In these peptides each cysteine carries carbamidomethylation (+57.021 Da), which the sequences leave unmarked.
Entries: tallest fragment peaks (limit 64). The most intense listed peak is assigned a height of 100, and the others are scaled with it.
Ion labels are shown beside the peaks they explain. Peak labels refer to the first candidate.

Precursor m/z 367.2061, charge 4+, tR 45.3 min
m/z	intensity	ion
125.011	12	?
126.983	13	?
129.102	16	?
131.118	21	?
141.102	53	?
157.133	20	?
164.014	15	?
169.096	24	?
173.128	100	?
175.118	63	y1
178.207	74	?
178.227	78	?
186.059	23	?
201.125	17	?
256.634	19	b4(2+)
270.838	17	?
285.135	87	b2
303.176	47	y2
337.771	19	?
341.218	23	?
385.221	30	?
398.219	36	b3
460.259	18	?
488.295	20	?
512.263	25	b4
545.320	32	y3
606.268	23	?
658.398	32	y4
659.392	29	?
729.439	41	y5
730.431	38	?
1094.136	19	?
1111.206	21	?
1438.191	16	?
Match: FHINQPALK[GG]QR (almost certain)
Formula: C65H104N22O17 | Theoretical neutral mass: 1464.7950 Da | Precursor mass error: +0.2 ppm | Backbone bonds with an ion: 8 of 10 | From protein: Outer mitochondrial transmembrane helix translocase (ATAD1, Q8NBU5) | Precursor neutral mass: 1464.795 Da | Residues whose order the peaks leave open: F1-H2, Q5-P6

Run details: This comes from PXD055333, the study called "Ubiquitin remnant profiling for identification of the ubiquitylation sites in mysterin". Sample species: Homo sapiens. Experimental condition: strain: HEK293T; material: cells; genotype: mysterin RING finger and RZ finger mutant (H4014N/H4509A) overexpression; extract: K-ε-GG ubiquitin remnant peptide enrichment. Proteolysis was carried out with trypsin. Mass spectrometer Orbitrap Fusion Lumos, fragmentation HCD.